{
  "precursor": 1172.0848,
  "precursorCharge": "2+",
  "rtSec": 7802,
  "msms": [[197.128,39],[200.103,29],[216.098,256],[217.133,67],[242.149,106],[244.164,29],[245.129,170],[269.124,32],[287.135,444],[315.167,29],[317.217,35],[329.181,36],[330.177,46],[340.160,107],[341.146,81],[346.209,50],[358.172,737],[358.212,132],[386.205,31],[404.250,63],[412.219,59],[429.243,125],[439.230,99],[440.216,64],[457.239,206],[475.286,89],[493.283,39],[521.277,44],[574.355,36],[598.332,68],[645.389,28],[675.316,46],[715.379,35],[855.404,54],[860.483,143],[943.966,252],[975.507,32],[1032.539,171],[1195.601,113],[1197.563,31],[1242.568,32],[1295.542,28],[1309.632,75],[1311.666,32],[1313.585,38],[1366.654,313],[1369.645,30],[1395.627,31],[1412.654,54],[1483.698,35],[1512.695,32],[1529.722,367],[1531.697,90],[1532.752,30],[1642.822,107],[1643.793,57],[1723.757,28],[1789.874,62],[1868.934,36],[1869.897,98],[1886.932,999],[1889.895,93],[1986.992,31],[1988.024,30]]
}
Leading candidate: SQAAVPFIYGNYGDTNAVASGLK
P(correct): 99%
Formula: C105H159N27O34 | Calculated monoisotopic mass: 2342.1543 Da | Precursor mass error: +0.3 ppm | Matched intensity: 86% | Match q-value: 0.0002 | Source protein: Ferredoxin oxidoreductase beta subunit (forB2, O67230) | Observed mass: 2342.155 Da
Fragment annotation: internal VP (197.128) | internal QA (200.103) | b2 (216.098) | internal PF-CO (217.133) | internal AAV (242.149) | internal PF (245.129) | b3-H2O (269.124) | b3 (287.135) | internal VASG (315.167) | y3 (317.217) | internal AVAS (329.181) | a4 (330.177) | b4-H2O (340.160) | b4-NH3 (341.146) | b4 (358.172) | internal PFI (358.212) | internal TNAV (386.205) | y4 (404.250) | a5 (429.243) | b5-H2O (439.230) | b5-NH3 (440.216) | b5 (457.239) | y5 (475.286) | internal PFIY (521.277) | y6 (574.355) | y7 (645.389) | y14-NH3(2+) (675.316) | y9 (860.483) | y18(2+) (943.966) | y10 (975.507) | y11 (1032.539) | y12 (1195.601) | y13 (1309.632) | y14 (1366.654) | b14 (1483.698) | y15-NH3 (1512.695) | y15 (1529.722) | y16 (1642.822) | y17 (1789.874) | y18-H2O (1868.934) | y18-NH3 (1869.897) | y18 (1886.932)

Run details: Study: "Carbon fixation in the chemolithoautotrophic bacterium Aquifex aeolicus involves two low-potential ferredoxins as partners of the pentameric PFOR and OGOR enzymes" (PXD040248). Origin (species): Aquifex aeolicus. The sample: strain: VF5; material: cells; medium: SME mineral medium with thiosulfate under H2/CO2; time: late exponential phase; extract: total protein extract (5% SDS), S-Trap digestion. Proteolytic enzyme: trypsin. For these measurements the instrument was Q Exactive and fragmentation was done by HCD.